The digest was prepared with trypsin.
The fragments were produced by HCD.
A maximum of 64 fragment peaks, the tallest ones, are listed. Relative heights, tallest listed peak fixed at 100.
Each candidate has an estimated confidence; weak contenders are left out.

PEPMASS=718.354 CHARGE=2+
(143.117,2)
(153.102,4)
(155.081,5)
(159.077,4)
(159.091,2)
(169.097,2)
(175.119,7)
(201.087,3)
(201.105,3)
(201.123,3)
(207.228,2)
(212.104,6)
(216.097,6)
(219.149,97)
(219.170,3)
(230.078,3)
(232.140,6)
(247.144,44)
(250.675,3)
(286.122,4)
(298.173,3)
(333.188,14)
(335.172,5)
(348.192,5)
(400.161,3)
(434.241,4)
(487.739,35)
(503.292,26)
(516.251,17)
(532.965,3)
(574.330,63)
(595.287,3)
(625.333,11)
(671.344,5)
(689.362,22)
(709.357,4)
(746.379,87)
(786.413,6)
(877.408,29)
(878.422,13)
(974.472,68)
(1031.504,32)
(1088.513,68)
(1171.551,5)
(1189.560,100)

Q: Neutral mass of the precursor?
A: 1434.693 Da, obtained as 2 × (m/z − 1.00728).

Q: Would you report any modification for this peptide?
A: No, nothing to report.

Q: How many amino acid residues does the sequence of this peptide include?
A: It contains 15 residues.

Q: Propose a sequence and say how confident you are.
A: FVTGGPMGDAGLTGR [confident, 99%]

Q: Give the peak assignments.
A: 155.08 = int GP; 159.08 = int TG; 175.12 = y1; 201.12 = int VT; 212.10 = int GGP; 216.10 = int TGG; 219.15 = a2; 232.14 = y2; 247.14 = b2; 286.12 = int GPM; 333.19 = y3; 348.19 = b3; 487.74 = y10 2+; 503.29 = y5; 516.25 = y11 2+; 574.33 = y6; 595.29 = y13 2+; 671.34 = y7-H2O; 689.36 = y7; 746.38 = y8; 974.47 = y10; 1088.51 = y12; 1171.55 = y13-H2O; 1189.56 = y13

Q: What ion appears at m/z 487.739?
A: m/z 487.739 is identified as y10 2+, representing the last 10 residues (PMGDAGLTGR), charge 2+.

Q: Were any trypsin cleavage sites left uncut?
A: Missed sites: 0.

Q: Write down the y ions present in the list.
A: y1, y2, y3, y5, y6, y7, y8, y10, y11, y12 and y13.

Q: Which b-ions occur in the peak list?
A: b2 and b3.